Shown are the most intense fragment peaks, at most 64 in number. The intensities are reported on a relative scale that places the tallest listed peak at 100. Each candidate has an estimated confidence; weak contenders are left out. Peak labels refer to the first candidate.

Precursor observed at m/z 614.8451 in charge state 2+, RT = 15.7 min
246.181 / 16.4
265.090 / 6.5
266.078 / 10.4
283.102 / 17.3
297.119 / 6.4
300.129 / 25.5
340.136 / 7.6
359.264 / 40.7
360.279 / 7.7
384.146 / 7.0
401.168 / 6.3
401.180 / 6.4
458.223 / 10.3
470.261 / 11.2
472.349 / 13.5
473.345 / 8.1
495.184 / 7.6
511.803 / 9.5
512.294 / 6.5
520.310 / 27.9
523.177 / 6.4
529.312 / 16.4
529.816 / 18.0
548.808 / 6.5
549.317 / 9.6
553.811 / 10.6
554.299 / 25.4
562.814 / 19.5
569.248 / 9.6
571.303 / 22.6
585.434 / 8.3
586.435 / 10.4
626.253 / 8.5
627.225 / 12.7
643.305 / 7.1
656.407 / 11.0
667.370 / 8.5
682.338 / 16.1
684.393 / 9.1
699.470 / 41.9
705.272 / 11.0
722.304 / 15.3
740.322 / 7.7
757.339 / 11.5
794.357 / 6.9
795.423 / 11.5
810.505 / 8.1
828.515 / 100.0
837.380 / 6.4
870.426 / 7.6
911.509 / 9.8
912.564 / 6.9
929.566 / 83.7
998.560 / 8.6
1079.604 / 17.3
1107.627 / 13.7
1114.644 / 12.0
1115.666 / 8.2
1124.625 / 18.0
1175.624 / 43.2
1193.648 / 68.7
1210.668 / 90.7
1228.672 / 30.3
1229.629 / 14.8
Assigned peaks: 246.181 -> y2 +VK; 359.264 -> y3 +I; 472.349 -> y4 +I; 585.434 -> y5 +L; 699.470 -> y6 +N; 828.515 -> y7 +E; 929.566 -> y8 +T; 529.312 -> y9^2 +Q; 1114.644 -> y10 +G; 300.129 -> b3 +NGQ; 401.180 -> b4 +T; 757.339 -> b7 +ENL; 870.426 -> b8 +I; 810.505 -> y7-18; 520.310 -> y9-18^2; 549.317 -> y10-17^2; 283.102 -> b3-17; 384.146 -> b4-17; 626.253 -> b6-18; 627.225 -> b6-17; 740.322 -> b7-17; 458.223 -> internal TENL; 470.261 -> internal ENLI; 529.816 -> y9^2 13C
Candidates, best first:
1. NGQTENLIIVK (secure, 99%)
Formula: C53H93N15O18 | Error: -5.4 ppm | Explained intensity: 46% | Cleavages seen: 9 of 10 | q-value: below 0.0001 | Taxon: Akkermansia muciniphila | Neutral mass: 1227.676 Da | Order taken from the database: V10-K11

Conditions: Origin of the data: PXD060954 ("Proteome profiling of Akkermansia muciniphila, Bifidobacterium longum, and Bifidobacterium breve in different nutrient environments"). The sample was prepared from Akkermansia muciniphila ATCC BAA-835. The sample: strain: ATCC BAA-835; treatment: monoculture; medium: BHI base medium; material: cell pellet; time: 24 h. Protease for the digest: trypsin. Acquisition was done on timsTOF Pro.